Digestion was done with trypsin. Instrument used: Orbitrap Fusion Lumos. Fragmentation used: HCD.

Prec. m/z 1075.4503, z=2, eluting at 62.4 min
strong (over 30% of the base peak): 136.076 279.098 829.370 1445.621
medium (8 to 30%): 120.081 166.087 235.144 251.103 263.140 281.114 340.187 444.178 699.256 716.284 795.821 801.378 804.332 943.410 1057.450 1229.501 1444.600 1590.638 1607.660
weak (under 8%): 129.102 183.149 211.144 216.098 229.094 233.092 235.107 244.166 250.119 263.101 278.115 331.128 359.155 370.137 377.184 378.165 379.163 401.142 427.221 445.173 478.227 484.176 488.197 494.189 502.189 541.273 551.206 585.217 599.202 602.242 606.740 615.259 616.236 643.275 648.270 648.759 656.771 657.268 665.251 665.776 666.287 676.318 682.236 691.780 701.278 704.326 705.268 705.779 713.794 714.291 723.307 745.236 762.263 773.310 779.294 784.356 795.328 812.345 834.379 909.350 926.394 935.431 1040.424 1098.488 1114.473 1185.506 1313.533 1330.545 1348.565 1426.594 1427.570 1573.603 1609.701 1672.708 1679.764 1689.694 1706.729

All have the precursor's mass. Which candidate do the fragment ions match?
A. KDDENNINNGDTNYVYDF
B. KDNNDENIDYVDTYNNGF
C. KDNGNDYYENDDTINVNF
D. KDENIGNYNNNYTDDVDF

KDDENNINNGDTNYVYDF, candidate A. Matched b and y fragment ions: 19 for A, 3 for B, 1 for C and 2 for D.

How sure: 99%
What each peak is: 136.076 (Imm-Y); 279.098 (internal YD); 829.370 (b7); 281.114 (y2); 804.332 (b14++); 235.144 (internal YV-CO); 251.103 (internal YD-CO); 1444.600 (b13); 263.140 (internal YV); 166.087 (y1); 795.821 (b14-NH3++); 444.178 (y3); 1229.501 (b11); 716.284 (b6); 1607.660 (b14); 943.410 (b8); 699.256 (b6-NH3); 1057.450 (b9); 801.378 (a7); 1590.638 (b14-NH3); 120.081 (Imm-F); 1706.729 (b15); 378.165 (internal VYD); 714.291 (b13-NH3++); 216.098 (internal TN); 812.345 (b7-NH3); 278.115 (internal NY); 1427.570 (b13-NH3); 379.163 (internal TNY); 665.776 (b12++); 1330.545 (b12); 250.119 (internal NY-CO); 926.394 (b8-NH3); 602.242 (b5); 401.142 (internal NNGD); 229.094 (internal NN); 713.794 (b13-H2O++); 377.184 (internal NYV); 359.155 (b3); 1313.533 (b12-NH3); 1040.424 (b9-NH3); 657.268 (b12-NH3++); 1689.694 (b15-NH3); 585.217 (b5-NH3); 488.197 (b4); 263.101 (y2-H2O); 615.259 (b11++); 478.227 (internal TNYV); 795.328 (b14-H2O++); 1426.594 (b13-H2O); 494.189 (internal DTNY); 656.771 (b12-H2O++); 1114.473 (b10); 606.740 (b11-NH3++)